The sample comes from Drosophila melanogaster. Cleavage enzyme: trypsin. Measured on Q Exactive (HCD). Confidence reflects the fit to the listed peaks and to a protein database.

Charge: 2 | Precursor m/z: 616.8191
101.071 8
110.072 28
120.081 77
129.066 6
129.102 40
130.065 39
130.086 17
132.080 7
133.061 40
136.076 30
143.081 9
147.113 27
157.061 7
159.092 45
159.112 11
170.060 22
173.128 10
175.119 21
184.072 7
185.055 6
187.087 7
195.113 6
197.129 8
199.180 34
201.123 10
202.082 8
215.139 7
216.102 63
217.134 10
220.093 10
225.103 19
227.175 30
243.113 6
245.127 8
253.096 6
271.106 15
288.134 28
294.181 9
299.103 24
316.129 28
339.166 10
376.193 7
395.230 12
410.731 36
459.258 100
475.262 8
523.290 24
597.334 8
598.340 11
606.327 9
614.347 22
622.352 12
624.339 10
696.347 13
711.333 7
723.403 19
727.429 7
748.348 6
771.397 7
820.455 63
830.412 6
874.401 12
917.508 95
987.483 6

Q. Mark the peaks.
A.
ion	m/z
y1 +K	147.11
y2 +F	294.18
y3 +T	395.23
y4 +Q	523.29
y5 +V	622.35
y6 +T	723.40
y7 +P	820.46
y7++	410.73
y8 +P	917.51
y8++	459.26
b2 +WE	316.13
y1-H2O	129.10
y1-NH3	130.09
a2	288.13
internal-TV-CO	173.13
internal-PP	195.11
internal-TV	201.12
Imm-Q	101.07
Imm-F	120.08
Imm-W	159.09

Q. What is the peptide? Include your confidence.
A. {"WEPPTVQTFK": 0.99}

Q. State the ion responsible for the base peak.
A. It is y8++ at m/z 459.258: the last 8 residues (PPTVQTFK), charge 2+.

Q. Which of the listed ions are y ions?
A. y1, y2, y3, y4, y5, y6, y7 and y8.